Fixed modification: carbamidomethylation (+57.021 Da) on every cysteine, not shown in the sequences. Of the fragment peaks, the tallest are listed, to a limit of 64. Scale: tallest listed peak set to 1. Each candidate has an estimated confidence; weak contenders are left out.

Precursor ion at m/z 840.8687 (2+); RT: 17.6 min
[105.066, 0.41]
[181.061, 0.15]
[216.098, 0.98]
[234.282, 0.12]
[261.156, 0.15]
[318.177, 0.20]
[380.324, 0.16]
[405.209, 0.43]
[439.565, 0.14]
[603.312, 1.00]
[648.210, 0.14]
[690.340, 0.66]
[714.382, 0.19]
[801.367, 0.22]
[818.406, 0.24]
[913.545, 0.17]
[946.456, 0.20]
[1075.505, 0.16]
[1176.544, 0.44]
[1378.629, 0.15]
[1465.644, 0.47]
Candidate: SQSSDTEQQSPTSGGGK 0.99
Modified residues: none
Theoretical neutral mass: 1679.7235 Da
Precursor error: -0.4 ppm
Backbone bonds with an ion: 11 of 16
Protein's organism: Homo sapiens
Neutral mass: 1679.723 Da
Residues whose order the peaks leave open: S1-Q2, S4-D5, P11-T12, G15-K17
Fragment matches: [(216.098, "b2"), (261.156, "y3"), (318.177, "y4"), (405.209, "y5"), (603.312, "y7"), (690.340, "y8"), (801.367, "y9-NH3"), (818.406, "y9"), (946.456, "y10"), (1075.505, "y11"), (1176.544, "y12"), (1378.629, "y14"), (1465.644, "y15")]

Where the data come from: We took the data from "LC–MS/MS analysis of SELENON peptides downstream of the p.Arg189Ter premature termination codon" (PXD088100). Biological source: Homo sapiens. Recorded for this sample: strain: HEK293; material: cultured cells; genotype: expressing SELENON R189* nonsense variant (FLAG-tagged); treatment: sodium selenite; dose: 1 µM; extract: whole-cell lysate, gel-separated. Enzyme: trypsin. Instrument: Q Exactive, HCD.